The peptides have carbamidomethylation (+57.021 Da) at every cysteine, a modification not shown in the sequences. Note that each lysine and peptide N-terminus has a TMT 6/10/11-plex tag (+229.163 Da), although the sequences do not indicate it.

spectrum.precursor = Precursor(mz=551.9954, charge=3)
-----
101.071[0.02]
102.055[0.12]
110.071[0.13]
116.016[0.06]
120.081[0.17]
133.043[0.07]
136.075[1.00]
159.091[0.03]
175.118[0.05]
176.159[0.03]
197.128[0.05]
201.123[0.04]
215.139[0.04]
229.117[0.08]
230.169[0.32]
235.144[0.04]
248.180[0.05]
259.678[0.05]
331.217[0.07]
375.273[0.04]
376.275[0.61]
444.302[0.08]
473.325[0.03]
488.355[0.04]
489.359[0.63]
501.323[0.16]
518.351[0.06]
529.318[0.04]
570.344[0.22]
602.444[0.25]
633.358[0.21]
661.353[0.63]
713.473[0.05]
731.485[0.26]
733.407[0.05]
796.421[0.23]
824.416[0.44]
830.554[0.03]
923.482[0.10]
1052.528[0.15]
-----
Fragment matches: 102.055 (immonium E), 133.043 (immonium C(cam)), 136.075 (immonium Y), 201.123 (internal VE-CO), 229.117 (internal VE), 230.169 (intact tag), 331.217 (b(1)), 376.275 (y(1)), 444.302 (b(2)), 473.325 (a(3)), 489.359 (y(2)), 501.323 (b(3)), 602.444 (y(3)), 633.358 (a(4)), 661.353 (b(4)), 713.473 (y(4)-H2O), 731.485 (y(4)), 796.421 (a(5)), 824.416 (b(5)), 830.554 (y(5)), 923.482 (b(6)), 1052.528 (b(7))
Best match: TLGCYVEILK
Probability: 99%
Modified residues: only the fixed ones
Elemental formula: C70[13C]8H130N14[15N]2O20S
Precursor error: +4.0 ppm
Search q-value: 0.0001
Precursor neutral mass: 1652.964 Da
Order not fixed by the main ion series: none

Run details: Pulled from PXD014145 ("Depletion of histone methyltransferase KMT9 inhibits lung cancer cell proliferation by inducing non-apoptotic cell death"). The sample was obtained from Homo sapiens. Cells lysed in RapiGest/HEPES, reduced (DTT), alkylated (iodoacetamide), two-step trypsin digestion, iST desalting, TMT-10plex labelling, high-pH reversed-phase fractionation; nanoLC C18 on Q Exactive Plus, DDA top-10. The sample: strain: A549; material: cells; time: 3 days after transfection; medium: DMEM with 10% fetal calf serum; mixed conditions: siControl and siKMT9alpha knock-down, 4 replicates each. The proteins underwent trypsin digestion. Precursors were fragmented using HCD.